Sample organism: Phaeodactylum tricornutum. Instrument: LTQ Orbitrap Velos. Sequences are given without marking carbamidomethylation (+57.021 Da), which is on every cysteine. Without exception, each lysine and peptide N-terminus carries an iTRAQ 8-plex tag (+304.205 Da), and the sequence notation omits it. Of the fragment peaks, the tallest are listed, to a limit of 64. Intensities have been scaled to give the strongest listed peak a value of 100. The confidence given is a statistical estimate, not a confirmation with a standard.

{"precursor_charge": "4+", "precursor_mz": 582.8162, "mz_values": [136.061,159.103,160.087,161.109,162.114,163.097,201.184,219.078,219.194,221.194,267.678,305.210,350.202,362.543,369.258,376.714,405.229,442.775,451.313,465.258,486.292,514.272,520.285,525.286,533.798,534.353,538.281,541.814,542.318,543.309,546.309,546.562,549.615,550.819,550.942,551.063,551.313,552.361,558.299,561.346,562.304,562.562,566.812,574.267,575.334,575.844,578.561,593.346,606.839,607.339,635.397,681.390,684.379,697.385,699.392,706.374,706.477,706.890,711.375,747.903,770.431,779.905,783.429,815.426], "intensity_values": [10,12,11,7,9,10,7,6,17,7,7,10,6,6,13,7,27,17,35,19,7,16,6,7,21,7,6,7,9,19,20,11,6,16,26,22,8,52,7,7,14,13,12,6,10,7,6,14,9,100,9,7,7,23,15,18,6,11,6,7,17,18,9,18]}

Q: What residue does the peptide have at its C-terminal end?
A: Lysine, K.

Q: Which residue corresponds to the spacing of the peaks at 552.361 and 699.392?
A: The gap equals 147.031 and corresponds to methionine (M) with oxidation, which has a residue mass of 147.035.

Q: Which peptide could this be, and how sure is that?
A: KM[+15.9949]SNQPTM[+15.9949]AM[+15.9949]TK
Estimated probability: 90%
Alternative assignments: KM[+15.9949]SNQP[+15.9949]TMAM[+15.9949]TK - 10%

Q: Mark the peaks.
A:
| m/z | ion |
|---|---|
| 219.078 | internal M[+15.9949]A |
| 267.678 | y2-H2O++ |
| 305.210 | intact tag |
| 350.202 | y3++ |
| 369.258 | b1++ |
| 376.714 | y4-H2O++ |
| 442.775 | b2++ |
| 451.313 | y1 |
| 486.292 | b3++ |
| 534.353 | y2-H2O |
| 543.309 | b4++ |
| 552.361 | y2 |
| 566.812 | prec-CH4SO++++ |
| 578.561 | prec-NH3++++ |
| 607.339 | b5++ |
| 635.397 | y3-CH4SO |
| 681.390 | y3-H2O |
| 697.385 | b7-H2O++ |
| 699.392 | y3 |
| 770.431 | y4 |
| 779.905 | b8++ |
| 815.426 | b9++ |

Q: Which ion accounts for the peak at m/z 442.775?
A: At m/z 442.775 the ion is b2++, which denotes the first 2 residues (KM), charge 2+.